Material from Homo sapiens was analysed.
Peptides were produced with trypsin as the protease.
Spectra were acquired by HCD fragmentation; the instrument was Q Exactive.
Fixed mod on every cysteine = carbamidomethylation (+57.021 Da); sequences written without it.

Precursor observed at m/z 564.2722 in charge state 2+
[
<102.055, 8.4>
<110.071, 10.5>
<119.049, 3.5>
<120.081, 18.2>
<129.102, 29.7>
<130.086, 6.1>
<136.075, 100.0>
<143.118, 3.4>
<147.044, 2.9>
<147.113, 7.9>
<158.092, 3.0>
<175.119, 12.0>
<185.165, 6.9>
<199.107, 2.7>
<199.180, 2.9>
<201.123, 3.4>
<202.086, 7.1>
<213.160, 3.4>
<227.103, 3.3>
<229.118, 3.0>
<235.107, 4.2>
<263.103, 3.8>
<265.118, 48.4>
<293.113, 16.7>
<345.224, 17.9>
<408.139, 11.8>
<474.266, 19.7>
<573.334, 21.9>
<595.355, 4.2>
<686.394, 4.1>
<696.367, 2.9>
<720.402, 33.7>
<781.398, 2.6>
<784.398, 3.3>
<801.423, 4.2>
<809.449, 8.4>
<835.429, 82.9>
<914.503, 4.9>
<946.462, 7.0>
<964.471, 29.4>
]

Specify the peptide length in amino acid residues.
The peptide is 9 residues long.

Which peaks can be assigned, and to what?
175.119 [y1] | 345.224 [y3] | 474.266 [y4] | 573.334 [y5] | 720.402 [y6] | 835.429 [y7] | 964.471 [y8] | 293.113 [b2] | 408.139 [b3] | 158.092 [y1-17] | 946.462 [y8-18] | 265.118 [a2] | 201.123 [internal-VE-28] | 229.118 [internal-VE] | 235.107 [internal-DF-28] | 263.103 [internal-DF] | 102.055 [Imm-E] | 120.081 [Imm-F] | 136.075 [Imm-Y]

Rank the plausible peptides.
#1 YEDFVEGLR (prob. 99%)